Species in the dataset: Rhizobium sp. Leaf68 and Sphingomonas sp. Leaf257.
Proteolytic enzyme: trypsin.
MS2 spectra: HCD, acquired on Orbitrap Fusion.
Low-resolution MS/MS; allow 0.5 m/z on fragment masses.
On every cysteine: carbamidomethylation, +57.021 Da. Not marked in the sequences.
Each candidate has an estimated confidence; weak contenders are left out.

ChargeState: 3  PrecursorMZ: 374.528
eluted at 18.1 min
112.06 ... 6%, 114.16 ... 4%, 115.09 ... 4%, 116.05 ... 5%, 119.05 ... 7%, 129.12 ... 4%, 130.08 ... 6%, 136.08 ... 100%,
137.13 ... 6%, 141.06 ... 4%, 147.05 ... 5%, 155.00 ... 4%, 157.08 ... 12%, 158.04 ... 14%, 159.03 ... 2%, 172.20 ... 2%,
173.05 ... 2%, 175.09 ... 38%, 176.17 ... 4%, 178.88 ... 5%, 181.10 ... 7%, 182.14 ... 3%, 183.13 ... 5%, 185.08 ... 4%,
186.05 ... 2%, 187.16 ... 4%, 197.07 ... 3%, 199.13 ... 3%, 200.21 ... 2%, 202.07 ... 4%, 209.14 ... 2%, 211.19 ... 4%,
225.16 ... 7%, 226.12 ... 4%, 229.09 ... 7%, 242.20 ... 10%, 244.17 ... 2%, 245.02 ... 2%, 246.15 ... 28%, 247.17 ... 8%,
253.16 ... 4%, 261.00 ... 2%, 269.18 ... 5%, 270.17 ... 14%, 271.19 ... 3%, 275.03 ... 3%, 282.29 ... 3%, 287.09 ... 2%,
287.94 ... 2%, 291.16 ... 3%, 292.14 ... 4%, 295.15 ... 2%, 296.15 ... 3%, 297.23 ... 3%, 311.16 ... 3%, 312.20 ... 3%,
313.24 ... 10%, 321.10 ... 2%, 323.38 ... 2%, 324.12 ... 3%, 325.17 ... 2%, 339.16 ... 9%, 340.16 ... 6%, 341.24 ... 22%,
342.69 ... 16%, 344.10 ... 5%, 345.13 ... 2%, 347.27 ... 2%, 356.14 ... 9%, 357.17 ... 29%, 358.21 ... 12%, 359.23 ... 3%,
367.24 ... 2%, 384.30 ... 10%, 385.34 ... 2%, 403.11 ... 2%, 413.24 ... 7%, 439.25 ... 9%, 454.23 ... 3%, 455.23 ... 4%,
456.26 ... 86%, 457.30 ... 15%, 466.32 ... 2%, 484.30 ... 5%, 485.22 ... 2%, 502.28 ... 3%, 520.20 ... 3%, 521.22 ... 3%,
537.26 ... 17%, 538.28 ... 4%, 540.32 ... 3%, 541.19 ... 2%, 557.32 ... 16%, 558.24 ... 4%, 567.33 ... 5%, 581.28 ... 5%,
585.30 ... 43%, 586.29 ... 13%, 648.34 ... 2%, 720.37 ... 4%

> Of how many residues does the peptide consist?
Residue count: 9.

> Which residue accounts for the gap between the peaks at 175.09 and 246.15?
That is a gap of 71.06, so it matches alanine (A) (residue mass 71.04).

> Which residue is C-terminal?
Residue: arginine (R).

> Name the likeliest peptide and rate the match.
1. RLADEYQAR (99%)

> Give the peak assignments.
136.08 imm(Y), 456.26 b4, 585.30 b5, 175.09 y1, 357.17 y3-NH3, 246.15 y2, 341.24 b3, 537.26 y4, 457.30 b4 M+1, 158.04 y1-NH3, 270.17 b2, 586.29 b5 M+1, 157.08 y1-H2O, 313.24 a3, 242.20 a2, 356.14 y3-H2O, 538.28 y4 M+1, 129.12 a1

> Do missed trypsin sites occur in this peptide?
1 altogether: after R1.

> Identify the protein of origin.
Homocysteine S-methyltransferase family protein (N4G62_14905, A0ABU5LUC7, Sphingomonas sanguinis), residues 110 to 118.